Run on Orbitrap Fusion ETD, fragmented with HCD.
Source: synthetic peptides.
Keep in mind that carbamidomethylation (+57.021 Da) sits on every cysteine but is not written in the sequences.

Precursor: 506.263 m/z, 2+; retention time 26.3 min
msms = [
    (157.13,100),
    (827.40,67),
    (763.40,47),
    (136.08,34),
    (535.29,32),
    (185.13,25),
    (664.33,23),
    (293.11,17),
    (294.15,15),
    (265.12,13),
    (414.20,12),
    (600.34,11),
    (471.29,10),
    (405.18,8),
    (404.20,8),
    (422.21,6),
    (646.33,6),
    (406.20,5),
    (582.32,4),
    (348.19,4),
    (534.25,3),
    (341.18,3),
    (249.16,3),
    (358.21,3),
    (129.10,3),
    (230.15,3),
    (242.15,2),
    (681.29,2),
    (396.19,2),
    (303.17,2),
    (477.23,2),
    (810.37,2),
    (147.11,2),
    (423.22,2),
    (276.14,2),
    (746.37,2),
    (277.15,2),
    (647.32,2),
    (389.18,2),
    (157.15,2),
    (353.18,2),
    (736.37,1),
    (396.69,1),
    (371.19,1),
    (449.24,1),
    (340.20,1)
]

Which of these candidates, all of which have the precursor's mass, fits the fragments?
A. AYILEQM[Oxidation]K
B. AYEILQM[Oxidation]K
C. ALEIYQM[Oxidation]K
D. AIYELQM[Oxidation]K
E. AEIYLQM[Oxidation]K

The answer is AIYELQM[Oxidation]K, option D.

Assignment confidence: confident
Explained peaks:
129.10 y1-H2O
136.08 imm. Y
147.11 y1
157.13 a2
185.13 b2
230.15 y2-CH4SO
242.15 int(LQ)
249.16 int(IY-CO)
265.12 int(YE-CO)
276.14 y2-H2O
277.15 int(IY)
293.11 int(YE)
294.15 y2
348.19 b3
353.18 int(ELQ-H2O)
358.21 y3-CH4SO
371.19 int(ELQ)
389.18 int(LQM[Oxidation])
404.20 y3-H2O
405.18 y3-NH3
406.20 int(IYE)
414.20 y6++
422.21 y3
449.24 a4
471.29 y4-CH4SO
477.23 b4
534.25 int(YELQ)
535.29 y4
600.34 y5-CH4SO
646.33 y5-H2O
664.33 y5
763.40 y6-CH4SO
810.37 y6-NH3
827.40 y6